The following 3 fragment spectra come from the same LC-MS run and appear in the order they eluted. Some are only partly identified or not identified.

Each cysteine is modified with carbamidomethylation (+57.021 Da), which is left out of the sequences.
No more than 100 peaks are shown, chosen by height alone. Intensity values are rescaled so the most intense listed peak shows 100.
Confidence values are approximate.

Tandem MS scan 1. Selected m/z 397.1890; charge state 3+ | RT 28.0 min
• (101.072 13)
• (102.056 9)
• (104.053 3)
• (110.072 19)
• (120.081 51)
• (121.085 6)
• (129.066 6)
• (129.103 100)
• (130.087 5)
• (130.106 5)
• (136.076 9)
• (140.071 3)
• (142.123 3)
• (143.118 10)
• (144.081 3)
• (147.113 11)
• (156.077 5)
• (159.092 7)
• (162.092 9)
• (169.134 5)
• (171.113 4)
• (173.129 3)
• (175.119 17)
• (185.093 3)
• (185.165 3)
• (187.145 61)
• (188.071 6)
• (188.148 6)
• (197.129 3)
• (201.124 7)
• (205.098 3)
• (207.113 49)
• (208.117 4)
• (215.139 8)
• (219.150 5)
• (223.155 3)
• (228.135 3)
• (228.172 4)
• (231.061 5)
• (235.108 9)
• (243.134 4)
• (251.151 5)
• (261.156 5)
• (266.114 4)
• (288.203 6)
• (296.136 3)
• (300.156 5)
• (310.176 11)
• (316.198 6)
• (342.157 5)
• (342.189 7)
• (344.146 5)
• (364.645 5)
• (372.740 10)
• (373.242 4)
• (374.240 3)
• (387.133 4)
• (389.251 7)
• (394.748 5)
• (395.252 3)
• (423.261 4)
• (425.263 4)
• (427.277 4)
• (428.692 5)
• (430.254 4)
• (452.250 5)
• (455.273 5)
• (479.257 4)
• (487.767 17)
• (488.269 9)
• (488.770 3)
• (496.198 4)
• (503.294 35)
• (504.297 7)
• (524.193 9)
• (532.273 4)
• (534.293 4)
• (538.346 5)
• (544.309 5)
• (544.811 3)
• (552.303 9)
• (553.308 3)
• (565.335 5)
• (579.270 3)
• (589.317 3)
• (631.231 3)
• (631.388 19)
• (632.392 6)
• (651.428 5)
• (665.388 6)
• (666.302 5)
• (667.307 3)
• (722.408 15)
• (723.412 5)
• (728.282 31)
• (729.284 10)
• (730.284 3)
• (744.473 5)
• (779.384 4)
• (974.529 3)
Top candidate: SFVKPCEHW (prob. 0.80)
Measured neutral mass: 1188.545 Da
Peak annotations:
mz,ion
102.056,imm(E)
110.072,imm(H)
120.081,imm(F)
121.085,imm(F) 13C
159.092,imm(W)
205.098,y1
207.113,a2
208.117,a2 13C
235.108,b2
342.157,y2
364.645,y5++
387.133,int PCE
428.692,y6++
524.193,int PCEH
631.231,y4
728.282,y5
729.284,y5 13C
730.284,y5 13C2

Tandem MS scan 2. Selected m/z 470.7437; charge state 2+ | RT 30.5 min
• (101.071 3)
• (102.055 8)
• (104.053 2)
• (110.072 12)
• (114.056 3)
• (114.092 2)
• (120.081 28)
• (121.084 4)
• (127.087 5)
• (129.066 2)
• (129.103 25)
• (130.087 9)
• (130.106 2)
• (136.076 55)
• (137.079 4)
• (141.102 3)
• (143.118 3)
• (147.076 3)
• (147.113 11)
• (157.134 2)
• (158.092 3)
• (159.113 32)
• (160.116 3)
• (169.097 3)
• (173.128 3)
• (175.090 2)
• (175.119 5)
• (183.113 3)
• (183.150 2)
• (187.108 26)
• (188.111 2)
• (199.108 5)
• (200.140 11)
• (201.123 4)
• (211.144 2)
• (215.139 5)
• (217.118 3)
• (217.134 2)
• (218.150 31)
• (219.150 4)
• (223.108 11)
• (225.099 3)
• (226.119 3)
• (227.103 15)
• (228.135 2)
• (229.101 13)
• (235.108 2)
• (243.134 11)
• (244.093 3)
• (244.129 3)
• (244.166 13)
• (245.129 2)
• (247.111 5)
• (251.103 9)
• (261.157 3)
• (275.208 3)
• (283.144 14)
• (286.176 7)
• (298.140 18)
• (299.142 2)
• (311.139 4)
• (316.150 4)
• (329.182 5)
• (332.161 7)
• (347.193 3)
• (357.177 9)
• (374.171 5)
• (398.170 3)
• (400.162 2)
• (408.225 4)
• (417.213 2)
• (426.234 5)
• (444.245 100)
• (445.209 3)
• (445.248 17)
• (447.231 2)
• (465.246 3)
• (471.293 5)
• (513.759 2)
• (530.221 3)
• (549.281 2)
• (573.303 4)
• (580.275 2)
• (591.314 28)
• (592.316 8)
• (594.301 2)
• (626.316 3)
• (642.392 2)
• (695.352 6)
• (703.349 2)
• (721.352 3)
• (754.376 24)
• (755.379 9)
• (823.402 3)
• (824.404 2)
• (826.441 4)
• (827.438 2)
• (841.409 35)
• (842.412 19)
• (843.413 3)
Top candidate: VSYFPEAK (prob. 0.99)
Formula: C45H65N9O13 | Calculated mass: 939.4702 Da | Error: +2.8 ppm | Intensity explained: 75% | Bonds covered: 7 of 7 | Measured neutral mass: 939.473 Da
Peak annotations:
mz,ion
102.055,imm(E)
120.081,imm(F)
121.084,imm(F) 13C
129.103,y1-H2O
130.087,y1-NH3
130.106,y1-H2O 13C
136.076,imm(Y)
137.079,imm(Y) 13C
147.113,y1
159.113,a2
160.116,a2 13C
169.097,b2-H2O
187.108,b2
188.111,b2 13C
199.108,int PE-CO
200.140,y2-H2O
201.123,y2-NH3
217.134,int FP-CO
218.150,y2
223.108,int SY-CO
227.103,int PE
245.129,int FP
251.103,int SY
283.144,int YF-CO
298.140,int PEA
299.142,int PEA 13C
311.139,int YF
329.182,y3-H2O
332.161,b3-H2O
347.193,y3
374.171,int FPE
398.170,int SYF
426.234,y4-H2O
444.245,y4
445.209,int FPEA
445.248,y4 13C
573.303,y5-H2O
591.314,y5
592.316,y5 13C
754.376,y6
755.379,y6 13C
823.402,y7-H2O
824.404,y7-H2O 13C
841.409,y7
842.412,y7 13C
843.413,y7 13C2

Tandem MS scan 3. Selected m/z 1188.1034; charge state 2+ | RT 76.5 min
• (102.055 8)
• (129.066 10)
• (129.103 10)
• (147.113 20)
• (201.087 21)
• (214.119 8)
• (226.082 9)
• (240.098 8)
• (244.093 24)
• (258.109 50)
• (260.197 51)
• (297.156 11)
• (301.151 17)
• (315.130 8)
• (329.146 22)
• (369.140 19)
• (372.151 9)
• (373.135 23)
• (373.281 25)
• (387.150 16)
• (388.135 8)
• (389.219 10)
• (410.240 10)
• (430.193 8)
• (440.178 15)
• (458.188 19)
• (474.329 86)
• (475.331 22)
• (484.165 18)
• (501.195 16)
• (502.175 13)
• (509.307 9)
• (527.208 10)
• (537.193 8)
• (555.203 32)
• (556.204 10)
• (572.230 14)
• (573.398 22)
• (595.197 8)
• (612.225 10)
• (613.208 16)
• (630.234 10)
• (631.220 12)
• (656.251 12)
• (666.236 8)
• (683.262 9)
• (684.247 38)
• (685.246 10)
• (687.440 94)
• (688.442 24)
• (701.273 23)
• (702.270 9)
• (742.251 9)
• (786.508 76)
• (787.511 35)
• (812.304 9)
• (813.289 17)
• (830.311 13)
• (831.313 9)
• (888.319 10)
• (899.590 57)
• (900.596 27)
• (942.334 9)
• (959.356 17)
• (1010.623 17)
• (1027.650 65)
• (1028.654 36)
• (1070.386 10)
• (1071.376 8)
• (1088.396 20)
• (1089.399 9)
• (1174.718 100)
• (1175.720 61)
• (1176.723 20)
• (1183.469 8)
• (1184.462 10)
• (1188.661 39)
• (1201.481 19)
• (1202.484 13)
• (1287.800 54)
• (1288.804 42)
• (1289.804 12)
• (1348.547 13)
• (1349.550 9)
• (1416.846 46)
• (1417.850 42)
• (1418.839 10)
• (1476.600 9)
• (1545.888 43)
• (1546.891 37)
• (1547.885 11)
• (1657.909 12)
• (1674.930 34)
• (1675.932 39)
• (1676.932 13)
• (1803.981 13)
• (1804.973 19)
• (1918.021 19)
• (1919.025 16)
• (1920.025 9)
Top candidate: no reliable match
Measured neutral mass: 2374.192 Da

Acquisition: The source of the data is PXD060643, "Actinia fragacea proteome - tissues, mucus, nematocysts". The sample comes from Actinia fragacea. Sample details: extract: SDT buffer protein extract, trypsin digest. The proteins underwent trypsin digestion. Tandem mass spectra were obtained on Q Exactive HF by means of HCD fragmentation.